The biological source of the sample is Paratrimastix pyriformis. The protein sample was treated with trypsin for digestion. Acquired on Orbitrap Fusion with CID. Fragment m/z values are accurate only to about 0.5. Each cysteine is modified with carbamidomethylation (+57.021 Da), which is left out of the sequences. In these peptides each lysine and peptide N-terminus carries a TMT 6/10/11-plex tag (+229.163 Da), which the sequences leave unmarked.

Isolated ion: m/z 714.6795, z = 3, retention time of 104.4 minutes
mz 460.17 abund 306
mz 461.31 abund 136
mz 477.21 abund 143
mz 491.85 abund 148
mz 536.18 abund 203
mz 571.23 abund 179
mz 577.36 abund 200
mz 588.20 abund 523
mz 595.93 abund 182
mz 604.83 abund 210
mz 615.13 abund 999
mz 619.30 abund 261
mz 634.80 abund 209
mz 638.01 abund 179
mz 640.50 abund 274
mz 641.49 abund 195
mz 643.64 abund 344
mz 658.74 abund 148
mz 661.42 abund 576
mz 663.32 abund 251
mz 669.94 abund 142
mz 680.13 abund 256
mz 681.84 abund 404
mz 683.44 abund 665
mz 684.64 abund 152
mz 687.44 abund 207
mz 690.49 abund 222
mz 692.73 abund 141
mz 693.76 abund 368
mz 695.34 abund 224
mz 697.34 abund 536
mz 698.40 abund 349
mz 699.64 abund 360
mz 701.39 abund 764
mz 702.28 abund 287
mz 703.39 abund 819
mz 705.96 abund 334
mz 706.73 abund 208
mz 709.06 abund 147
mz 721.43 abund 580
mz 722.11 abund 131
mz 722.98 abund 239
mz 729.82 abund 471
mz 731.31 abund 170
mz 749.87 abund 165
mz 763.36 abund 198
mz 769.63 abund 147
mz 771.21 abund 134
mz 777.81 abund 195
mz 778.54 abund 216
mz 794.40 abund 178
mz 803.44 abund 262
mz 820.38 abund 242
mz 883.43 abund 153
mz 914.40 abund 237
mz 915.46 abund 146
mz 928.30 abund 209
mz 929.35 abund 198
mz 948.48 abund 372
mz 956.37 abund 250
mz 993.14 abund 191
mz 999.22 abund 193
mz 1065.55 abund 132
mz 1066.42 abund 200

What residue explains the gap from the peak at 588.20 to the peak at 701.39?
The residue mass of leucine or isoleucine (L/I) is 113.08, which matches the gap of 113.19.

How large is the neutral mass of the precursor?
The expression (m/z − 1.00728) × 3 evaluates to 2141.017 Da.

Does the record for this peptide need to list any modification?
No modifications to list.

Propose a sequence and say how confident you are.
{"AEFGEGMNYNVLQNNGR": "99%"}

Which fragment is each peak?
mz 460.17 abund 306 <y4>
mz 461.31 abund 136 <unknown>
mz 477.21 abund 143 <unknown>
mz 491.85 abund 148 <unknown>
mz 536.18 abund 203 <unknown>
mz 571.23 abund 179 <unknown>
mz 577.36 abund 200 <b3>
mz 588.20 abund 523 <y5>
mz 595.93 abund 182 <unknown>
mz 604.83 abund 210 <unknown>
mz 615.13 abund 999 <b9++>
mz 619.30 abund 261 <unknown>
mz 634.80 abund 209 <unknown>
mz 638.01 abund 179 <unknown>
mz 640.50 abund 274 <unknown>
mz 641.49 abund 195 <unknown>
mz 643.64 abund 344 <unknown>
mz 658.74 abund 148 <unknown>
mz 661.42 abund 576 <unknown>
mz 663.32 abund 251 <unknown>
mz 669.94 abund 142 <unknown>
mz 680.13 abund 256 <unknown>
mz 681.84 abund 404 <unknown>
mz 683.44 abund 665 <unknown>
mz 684.64 abund 152 <unknown>
mz 687.44 abund 207 <unknown>
mz 690.49 abund 222 <y12++>
mz 692.73 abund 141 <unknown>
mz 693.76 abund 368 <unknown>
mz 695.34 abund 224 <unknown>
mz 697.34 abund 536 <unknown>
mz 698.40 abund 349 <unknown>
mz 699.64 abund 360 <unknown>
mz 701.39 abund 764 <y6>
mz 702.28 abund 287 <y6 isotope>
mz 703.39 abund 819 <unknown>
mz 705.96 abund 334 <unknown>
mz 706.73 abund 208 <unknown>
mz 709.06 abund 147 <unknown>
mz 721.43 abund 580 <b11++>
mz 722.11 abund 131 <unknown>
mz 722.98 abund 239 <unknown>
mz 729.82 abund 471 <unknown>
mz 731.31 abund 170 <unknown>
mz 749.87 abund 165 <unknown>
mz 763.36 abund 198 <b5>
mz 769.63 abund 147 <unknown>
mz 771.21 abund 134 <unknown>
mz 777.81 abund 195 <b12++>
mz 778.54 abund 216 <unknown>
mz 794.40 abund 178 <unknown>
mz 803.44 abund 262 <unknown>
mz 820.38 abund 242 <b6>
mz 883.43 abund 153 <unknown>
mz 914.40 abund 237 <y8>
mz 915.46 abund 146 <y8 isotope>
mz 928.30 abund 209 <unknown>
mz 929.35 abund 198 <unknown>
mz 948.48 abund 372 <unknown>
mz 956.37 abund 250 <unknown>
mz 993.14 abund 191 <unknown>
mz 999.22 abund 193 <unknown>
mz 1065.55 abund 132 <b8>
mz 1066.42 abund 200 <unknown>